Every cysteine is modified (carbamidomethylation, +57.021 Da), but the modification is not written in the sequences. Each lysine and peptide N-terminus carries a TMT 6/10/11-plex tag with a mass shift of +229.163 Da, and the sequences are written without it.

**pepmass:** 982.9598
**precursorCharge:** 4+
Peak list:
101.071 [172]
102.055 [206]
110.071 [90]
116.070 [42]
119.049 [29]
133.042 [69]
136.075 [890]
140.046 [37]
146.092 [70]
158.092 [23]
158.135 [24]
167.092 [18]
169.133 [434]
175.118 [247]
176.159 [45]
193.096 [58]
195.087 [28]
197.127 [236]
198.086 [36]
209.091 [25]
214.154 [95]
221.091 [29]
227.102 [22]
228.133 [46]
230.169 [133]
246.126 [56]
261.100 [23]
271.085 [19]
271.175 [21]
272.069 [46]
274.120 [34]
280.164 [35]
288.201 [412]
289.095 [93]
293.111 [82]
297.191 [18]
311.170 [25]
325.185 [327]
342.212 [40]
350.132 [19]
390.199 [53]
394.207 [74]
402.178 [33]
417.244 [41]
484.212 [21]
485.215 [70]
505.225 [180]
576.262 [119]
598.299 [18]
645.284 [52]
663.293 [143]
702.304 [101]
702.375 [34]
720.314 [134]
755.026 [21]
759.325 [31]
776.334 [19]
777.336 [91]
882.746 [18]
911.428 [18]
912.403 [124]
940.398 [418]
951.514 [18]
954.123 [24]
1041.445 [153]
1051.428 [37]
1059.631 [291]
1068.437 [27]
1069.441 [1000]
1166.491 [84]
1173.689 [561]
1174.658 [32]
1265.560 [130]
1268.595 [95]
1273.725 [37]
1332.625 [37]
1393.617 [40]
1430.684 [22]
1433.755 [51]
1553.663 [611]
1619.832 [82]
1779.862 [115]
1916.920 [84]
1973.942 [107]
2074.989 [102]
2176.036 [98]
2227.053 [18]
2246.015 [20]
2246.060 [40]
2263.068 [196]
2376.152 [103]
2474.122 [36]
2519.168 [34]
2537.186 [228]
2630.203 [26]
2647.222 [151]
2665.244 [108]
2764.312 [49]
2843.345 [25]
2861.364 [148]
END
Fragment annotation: y1 175.118; y2 288.201; y3 417.244; y6 702.375; y7 1059.631; y8 1174.658; y9 1273.725; y10 1433.755; y11 1619.832; y12 1779.862; y13 1916.920; y14 1973.942; y15 2074.989; y16 2176.036; y17 2263.068; y17+++ 755.026; y18 2376.152; y19++ 1268.595; y20++ 1332.625; y22++ 1430.684; y22+++ 954.123; b1 390.199; b2 505.225; b3 576.262; b4 663.293; b5 720.314; b6 777.336; b7 940.398; b8 1069.441; b9 1166.491; b10 1265.560; b11 1393.617; y1-NH3 158.092; y2-NH3 271.175; y17-NH3 2246.060; y19-NH3 2519.168; y20-NH3 2647.222; y22-NH3 2843.345; b4-H2O 645.284; b5-H2O 702.304; b6-H2O 759.325; b8-H2O 1051.428; a7 912.403; a8 1041.445; internal GH-CO 167.092; internal PV-CO 169.133; internal GY-CO 193.096; internal GH 195.087; internal PV 197.127; internal EP-H2O 209.091; internal GY 221.091; internal EP 227.102; internal VQ 228.133; internal CL-CO 246.126; internal QC-CO 261.100; internal CL 274.120; internal QC 289.095; internal YE 293.111; internal PVQ 325.185; internal GYE 350.132; internal QCL 402.178; internal PVQC 485.215; internal PVQCL 598.299; immonium Q 101.071; immonium E 102.055; immonium H 110.071; immonium C(cam) 133.042; immonium Y 136.075; cleaved tag 230.169
Best candidate: CDASGGYEPVQCLSTTGHCWCVDKDGIEIR, probability 0.99
Formula: C159[13C]8H260N44[15N]2O55S4
Theoretical neutral mass: 3927.8054 Da
Mass error: +1.2 ppm
Matched intensity: 77%
Bond coverage: 27 of 29
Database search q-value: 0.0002
From protein: Thyroglobulin type-1 domain-containing protein (NEMVEDRAFT_v1g107313, A7S7C3)
Organism: Nematostella vectensis
Neutral mass: 3927.810 Da

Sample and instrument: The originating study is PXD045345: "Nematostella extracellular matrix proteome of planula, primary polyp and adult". Taxon: Nematostella vectensis. Recorded for this sample: material: decellularized mesoglea (extracellular matrix). Proteolytic enzyme: trypsin. Run on Q Exactive.